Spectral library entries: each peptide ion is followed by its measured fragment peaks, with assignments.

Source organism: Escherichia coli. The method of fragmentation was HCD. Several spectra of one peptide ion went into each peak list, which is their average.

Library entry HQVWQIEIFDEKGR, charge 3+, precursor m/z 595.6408
(129.10, 23)
(130.07, 8)
(130.09, 8)
(136.08, 24)
(143.12, 10)
(147.11, 14)
(157.13, 5)
(159.08, 6)
(159.09, 12) [imm(W)]
(171.11, 5)
(173.06, 10)
(175.12, 11) [y1]
(183.15, 6)
(185.13, 5)
(197.13, 6)
(199.18, 7)
(200.14, 5)
(201.12, 10)
(215.14, 10)
(240.13, 8)
(242.15, 8)
(258.14, 19)
(260.20, 13)
(261.12, 5)
(266.12, 13) [b2]
(272.16, 5)
(276.14, 6) [b4^2]
(286.14, 19)
(313.11, 5)
(326.17, 6)
(340.17, 10) [b5^2]
(347.18, 5) [b3-18]
(355.16, 10) [DEK-18 internal]
(360.24, 7) [y3]
(365.19, 11) [b3]
(373.17, 6) [DEK internal]
(375.13, 8)
(375.22, 9)
(376.19, 10) [y6^2]
(400.22, 7)
(426.20, 6)
(432.73, 9) [y7^2]
(488.22, 8)
(489.28, 12) [y4]
(506.27, 16)
(551.27, 11) [b4]
(568.30, 6)
(604.30, 20) [y5]
(616.31, 5)
(617.30, 7)
(634.32, 18)
(646.28, 10)
(675.30, 5)
(679.33, 29) [b5]
(747.41, 30)
(751.37, 36) [y6]
(792.41, 10) [b6]
(818.44, 24)
(864.46, 22) [y7]
(905.48, 100)
(921.46, 16) [b7]
(975.49, 5) [y8-18]
(993.50, 19) [y8]
(1106.58, 7) [y9]
P(correct): 0.99

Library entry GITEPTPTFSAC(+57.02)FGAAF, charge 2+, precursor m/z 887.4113
(101.07, 5) [GA-28 internal]
(102.06, 4) [imm(E)]
(115.09, 6) [AA-28 internal]
(120.08, 100) [imm(F)]
(129.07, 7) [GA internal]
(129.10, 7)
(133.04, 12) [imm(C(cam))]
(136.08, 7)
(143.08, 4) [AA internal]
(143.12, 28) [a2]
(155.08, 5)
(166.09, 56) [y1]
(171.11, 26) [b2]
(175.12, 6)
(181.10, 8)
(191.12, 5)
(197.13, 5) [IT-18 internal]
(200.10, 10) [GAA internal]
(203.10, 6) [TE-28 internal]
(205.10, 9) [FG internal]
(207.11, 7)
(213.09, 12) [TE-18 internal]
(215.14, 4) [IT internal]
(226.12, 4)
(231.10, 17) [TE internal]
(237.12, 38) [y2]
(254.15, 30) [b3-18]
(272.16, 21) [b3]
(276.13, 12) [FGA internal]
(280.11, 4) [C(+57.02)F-28 internal]
(308.11, 4) [C(+57.02)F internal]
(319.11, 4) [SAC(+57.02) internal]
(341.22, 5)
(347.17, 8) [y4-18]
(355.20, 6)
(365.13, 12) [C(+57.02)FG internal]
(365.18, 5) [y4]
(379.20, 4)
(383.19, 29) [b4-18]
(397.21, 5) [PTPT internal]
(401.20, 12) [b4]
(433.21, 6) [PTFS internal]
(457.16, 4)
(486.23, 6)
(504.24, 6) [PTFSA internal]
(576.22, 5)
(581.29, 8) [b6-18]
(594.23, 4)
(599.30, 12) [b6]
(631.30, 5) [PTPTFS internal]
(722.33, 4)
(797.40, 5) [b8]
(862.38, 5)
(868.37, 5)
(899.43, 4)
(926.46, 4) [b9-18]
(939.39, 5)
(1010.44, 6)
(1031.49, 4)
(1066.46, 8)
(1067.49, 4)
(1084.52, 5)
(1137.50, 4)
(1262.57, 5) [b12]
P(correct): 0.99

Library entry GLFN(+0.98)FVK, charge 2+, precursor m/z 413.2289
(70.07, 4)
(72.08, 4) [imm(V)]
(84.08, 3) [imm(K-17)]
(86.10, 48) [imm(L/I)]
(97.47, 2)
(120.08, 38) [imm(F)]
(129.10, 6) [y1-18]
(130.09, 4) [y1-17]
(143.12, 100) [a2]
(147.11, 13) [y1]
(171.11, 15) [b2]
(199.18, 3)
(217.10, 1)
(219.15, 2) [FV-28 internal]
(228.17, 2) [y2-18]
(233.16, 1)
(235.11, 3)
(246.18, 13) [y2]
(247.14, 1) [FV internal]
(317.15, 1)
(328.18, 2) [y5^2]
(362.17, 3) [N(+0.98)FV internal]
(382.18, 4)
(393.14, 1)
(393.25, 11) [y3]
(410.17, 8) [FN(+0.98)F internal]
(463.23, 1)
(481.24, 5)
(491.25, 1) [y4-17]
(508.28, 15) [y4]
(637.33, 1)
(655.34, 21) [y5]
P(correct): 0.99

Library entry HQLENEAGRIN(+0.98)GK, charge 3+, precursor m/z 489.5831
(102.06, 27) [imm(E)]
(104.05, 5)
(110.07, 100) [imm(H)]
(129.10, 41) [y1-18]
(130.09, 15) [y1-17]
(136.08, 7)
(138.07, 6)
(140.07, 9)
(147.11, 16) [y1]
(155.09, 20)
(168.07, 8)
(175.12, 15)
(185.09, 9)
(186.12, 8) [y2-18]
(187.07, 6)
(197.13, 7)
(201.12, 6) [IN(+0.98)-28 internal]
(203.10, 49)
(204.13, 41) [y2]
(213.09, 5)
(214.15, 7)
(215.14, 6)
(218.15, 15)
(229.12, 5) [IN(+0.98) internal]
(231.10, 43)
(248.11, 4) [b2-18]
(249.10, 15) [b2-17]
(266.12, 33) [b2]
(284.12, 6)
(319.16, 10) [y3]
(358.71, 8) [y7^2]
(361.20, 8) [b3-18]
(375.20, 6)
(379.21, 12) [b3]
(426.27, 7)
(430.23, 32)
(477.90, 8)
(480.25, 9) [y9^2]
(483.58, 5) [precursor-18^3]
(483.91, 9) [precursor-17^3]
(508.25, 12) [b4]
(513.28, 9)
(518.25, 7) [b9^2]
(601.31, 9) [y11^2]
(614.79, 6)
(616.29, 22)
(622.29, 16) [b5]
(628.34, 4) [y6-17]
(632.30, 15) [b11^2]
(641.82, 6)
(645.37, 17) [y6]
(656.33, 6) [y12-18^2]
(656.83, 9) [y12-17^2]
(660.82, 6) [b12^2]
(665.34, 5) [y12^2]
(669.82, 5)
(716.40, 20) [y7]
(747.33, 42)
(751.33, 13) [b6]
(845.44, 6) [y8]
(864.44, 5)
(959.48, 7) [y9]
(998.49, 8)
(1088.53, 4) [y10]
P(correct): 0.99